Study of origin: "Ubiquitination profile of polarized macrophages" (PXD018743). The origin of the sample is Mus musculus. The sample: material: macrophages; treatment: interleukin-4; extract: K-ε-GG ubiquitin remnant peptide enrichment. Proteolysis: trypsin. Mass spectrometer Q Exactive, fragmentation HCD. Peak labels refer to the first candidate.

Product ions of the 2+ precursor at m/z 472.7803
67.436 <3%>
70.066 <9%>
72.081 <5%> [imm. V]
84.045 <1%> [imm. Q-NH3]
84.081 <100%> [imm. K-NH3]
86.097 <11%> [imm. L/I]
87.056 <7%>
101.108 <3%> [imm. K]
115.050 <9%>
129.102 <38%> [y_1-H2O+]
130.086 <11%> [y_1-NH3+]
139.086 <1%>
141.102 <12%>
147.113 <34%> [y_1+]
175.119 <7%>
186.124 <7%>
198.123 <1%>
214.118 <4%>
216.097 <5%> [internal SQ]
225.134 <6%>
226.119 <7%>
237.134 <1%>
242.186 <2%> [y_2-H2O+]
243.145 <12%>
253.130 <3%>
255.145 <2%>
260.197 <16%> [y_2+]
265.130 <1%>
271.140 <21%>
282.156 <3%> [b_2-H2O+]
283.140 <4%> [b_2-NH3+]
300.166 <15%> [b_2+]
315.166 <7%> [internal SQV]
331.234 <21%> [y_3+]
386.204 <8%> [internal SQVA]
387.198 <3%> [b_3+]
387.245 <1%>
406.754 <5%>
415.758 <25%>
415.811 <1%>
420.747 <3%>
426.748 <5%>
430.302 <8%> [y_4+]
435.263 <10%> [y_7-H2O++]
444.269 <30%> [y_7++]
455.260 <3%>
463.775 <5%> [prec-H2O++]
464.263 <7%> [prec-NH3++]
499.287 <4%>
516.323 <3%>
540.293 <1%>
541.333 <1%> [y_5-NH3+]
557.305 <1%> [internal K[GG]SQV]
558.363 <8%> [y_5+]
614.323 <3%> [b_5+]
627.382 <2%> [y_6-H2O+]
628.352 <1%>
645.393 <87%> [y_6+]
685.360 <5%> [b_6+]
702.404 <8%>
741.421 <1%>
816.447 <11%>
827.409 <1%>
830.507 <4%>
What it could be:
  GK[GG]SQVALK (confidence 0.99)
Modifications: a diglycine remnant of ubiquitin on K2 | Elemental formula: C40H73N13O13 | Precursor mass error: +1.0 ppm | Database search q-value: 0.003 | Source protein: Dual specificity protein kinase CLK3 (Clk3, O35492) | Residues: 179-186 | Organism: Mus musculus | Precursor neutral mass: 943.546 Da | Order not shown by the fragments: none